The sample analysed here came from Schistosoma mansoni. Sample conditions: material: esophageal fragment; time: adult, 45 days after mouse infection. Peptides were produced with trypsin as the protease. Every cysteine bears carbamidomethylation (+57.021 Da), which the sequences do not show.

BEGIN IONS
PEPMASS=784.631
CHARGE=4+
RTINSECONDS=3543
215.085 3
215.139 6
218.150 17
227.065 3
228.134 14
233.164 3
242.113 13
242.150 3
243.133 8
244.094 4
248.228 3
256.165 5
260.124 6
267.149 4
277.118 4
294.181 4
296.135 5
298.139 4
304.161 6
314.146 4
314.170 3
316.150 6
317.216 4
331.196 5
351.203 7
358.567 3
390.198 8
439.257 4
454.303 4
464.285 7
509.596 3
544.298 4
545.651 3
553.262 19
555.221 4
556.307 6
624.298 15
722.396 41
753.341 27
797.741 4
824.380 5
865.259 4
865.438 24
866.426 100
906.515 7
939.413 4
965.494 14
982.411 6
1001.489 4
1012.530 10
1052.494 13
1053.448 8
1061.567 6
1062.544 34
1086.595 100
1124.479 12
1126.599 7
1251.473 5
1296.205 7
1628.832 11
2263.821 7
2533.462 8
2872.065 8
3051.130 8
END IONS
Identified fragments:
218.150: y2 +AK
390.198: y4 +GN[Deamidated]
553.262: y5 +Y
624.298: y6 +A
753.341: y7 +E
866.426: y8 +L
965.494: y9 +V
1062.544: y10 +P
316.150: y3-NH3
227.065: b2-H2O
244.094: int GN[Deamidated]A
314.146: int QAN
314.170: int LEA
439.257: int PVLE
Putative peptide: EDDDSSKKGTLEDQIVQANPVLEAYGN[Deamidated]AK
Conf.: high, 90%
Competing matches: none in contention
Modified residues: deamidation on N27; Elemental formula: C132H211N35O53; Calculated mass: 3134.4891 Da; Backbone bonds with an ion: 8 of 28